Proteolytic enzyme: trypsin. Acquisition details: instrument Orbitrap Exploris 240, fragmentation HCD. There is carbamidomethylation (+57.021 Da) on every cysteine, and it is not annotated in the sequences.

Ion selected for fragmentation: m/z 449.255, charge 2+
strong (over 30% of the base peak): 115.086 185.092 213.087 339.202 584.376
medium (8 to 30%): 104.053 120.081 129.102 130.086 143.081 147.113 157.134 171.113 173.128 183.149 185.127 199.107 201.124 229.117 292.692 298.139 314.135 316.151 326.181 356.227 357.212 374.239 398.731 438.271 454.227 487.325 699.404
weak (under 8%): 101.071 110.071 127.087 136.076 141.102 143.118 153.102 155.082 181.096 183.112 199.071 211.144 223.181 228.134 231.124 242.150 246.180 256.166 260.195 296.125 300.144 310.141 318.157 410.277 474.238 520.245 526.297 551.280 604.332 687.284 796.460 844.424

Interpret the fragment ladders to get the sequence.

With m/z 449.255 and charge 2+, the precursor has a neutral mass of 896.495 Da.

The y series is read from the C-terminus and starts from water plus a proton (19.018):
y1 147.113: +128.095 = K
y2 246.180: +99.067 = V
y3 374.239: +128.059 = Q
y4 487.325: +113.086 = L/I
y5 584.376: +97.051 = P
y6 699.404: +115.028 = D
y7 796.460: +97.056 = P
Going from the last y ion to the whole peptide (MH+): 101.04 = T

In the b series, reading runs from the N-terminus and begins at a proton (1.007):
b2 199.107: +198.100 = possibly P + T
b3 314.135: +115.028 = D

TPDPIQVK is the matched peptide, and its calculated mass is 896.497 Da. The masses do not tell L from I, so that choice is not read from the ladders.

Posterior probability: 0.99
Fragment annotation: y1 at 147.11, y2 at 246.18, y3 at 374.24, y4 at 487.33, y5 at 584.38, y5++ at 292.69, y6 at 699.40, y7 at 796.46, y7++ at 398.73, b2 at 199.11, b3 at 314.14, y1-H2O at 129.10, y1-NH3 at 130.09, y3-H2O at 356.23, y3-NH3 at 357.21, b2-H2O at 181.10, b3-H2O at 296.13, a2 at 171.11, internal-PDP at 310.14, internal-PIQ at 339.20, internal-PIQV at 438.27, internal-DPIQ at 454.23, internal-PDPIQ at 551.28, imm. Q at 101.07